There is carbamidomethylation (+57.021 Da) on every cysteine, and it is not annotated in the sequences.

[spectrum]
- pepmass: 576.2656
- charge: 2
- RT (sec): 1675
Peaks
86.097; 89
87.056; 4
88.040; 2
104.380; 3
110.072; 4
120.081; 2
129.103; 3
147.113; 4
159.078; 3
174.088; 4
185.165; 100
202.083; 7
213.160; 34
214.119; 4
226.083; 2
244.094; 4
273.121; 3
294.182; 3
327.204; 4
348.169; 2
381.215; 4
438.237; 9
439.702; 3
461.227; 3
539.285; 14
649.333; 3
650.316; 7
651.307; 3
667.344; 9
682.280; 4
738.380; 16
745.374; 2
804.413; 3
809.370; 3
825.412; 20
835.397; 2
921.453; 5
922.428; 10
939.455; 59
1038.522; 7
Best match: ENVSALDM[Oxidation]EK
Probability: 90%
Next best: nothing close
Chemical formula: C46H78N12O20S | Mass error: -0.8 ppm | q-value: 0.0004 | Protein match: Pinin (PNN, Q9H307) | Residues: 447-456 | Organism: Homo sapiens | Order not fixed by the main ion series: E1-N2, S4-A5, L6-E9
Identified fragments:
86.10 → imm. L/I
147.11 → y1
244.09 → b2
87.06 → imm. N
129.10 → y1-H2O
809.37 → y7
651.31 → y5
226.08 → b2-H2O
88.04 → imm. D
745.37 → y7-CH4SO
Looks chimeric with: IVNSAQTGSFK/2 at m/z 576.31, with b2 213.16, y2 294.18, b3 327.20, y3 381.22, y4 438.24, y5 539.29, y6 667.34, y7 738.38, y8 825.41, y9 939.46, y10 1038.52

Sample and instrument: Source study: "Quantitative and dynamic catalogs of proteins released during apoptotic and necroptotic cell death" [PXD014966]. Sample organism: Homo sapiens. Urea denaturation and sonication, DTT reduction, iodoacetamide alkylation, LysC/trypsin overnight digestion, C18 StageTip cleanup; label-free LC-MS/MS on Orbitrap instruments. Enzyme used for proteolysis: trypsin. Which fragmentation method? HCD.